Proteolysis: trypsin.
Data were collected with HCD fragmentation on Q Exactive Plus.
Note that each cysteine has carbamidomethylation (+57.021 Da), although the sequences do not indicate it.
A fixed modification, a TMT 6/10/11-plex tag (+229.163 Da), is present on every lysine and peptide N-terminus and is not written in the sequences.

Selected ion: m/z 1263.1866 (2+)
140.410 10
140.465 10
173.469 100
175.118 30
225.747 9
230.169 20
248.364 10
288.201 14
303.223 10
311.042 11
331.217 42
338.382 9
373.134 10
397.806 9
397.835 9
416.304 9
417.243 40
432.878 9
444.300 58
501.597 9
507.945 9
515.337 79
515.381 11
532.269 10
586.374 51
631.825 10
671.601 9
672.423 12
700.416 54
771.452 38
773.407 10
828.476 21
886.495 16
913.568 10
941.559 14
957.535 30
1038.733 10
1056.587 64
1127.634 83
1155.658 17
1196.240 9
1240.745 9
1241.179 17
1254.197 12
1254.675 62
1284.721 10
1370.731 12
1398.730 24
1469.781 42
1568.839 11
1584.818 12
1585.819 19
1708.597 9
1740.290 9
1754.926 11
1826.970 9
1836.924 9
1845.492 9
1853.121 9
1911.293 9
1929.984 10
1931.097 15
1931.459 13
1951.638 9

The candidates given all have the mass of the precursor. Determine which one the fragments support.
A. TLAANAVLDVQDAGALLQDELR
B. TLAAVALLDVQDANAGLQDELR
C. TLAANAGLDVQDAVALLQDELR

C, i.e. TLAANAGLDVQDAVALLQDELR.

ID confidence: secure
Peaks accounted for:
mz,ion
175.118,y1
230.169,tag ion
288.201,y2
303.223,a1
331.217,b1
373.134,int QDE
416.304,a2
417.243,y3
444.300,b2
515.337,b3
532.269,y4
586.374,b4
672.423,a5
700.416,b5
771.452,b6
773.407,y6
828.476,b7
886.495,y7
913.568,a8
941.559,b8
957.535,y8
1056.587,b9
1127.634,y10
1155.658,b10
1254.197,parent-H2O++
1254.675,parent-NH3++
1370.731,y12
1398.730,b12
1469.781,b13
1568.839,b14
1584.818,y14
1585.819,y14 isotope
1754.926,y16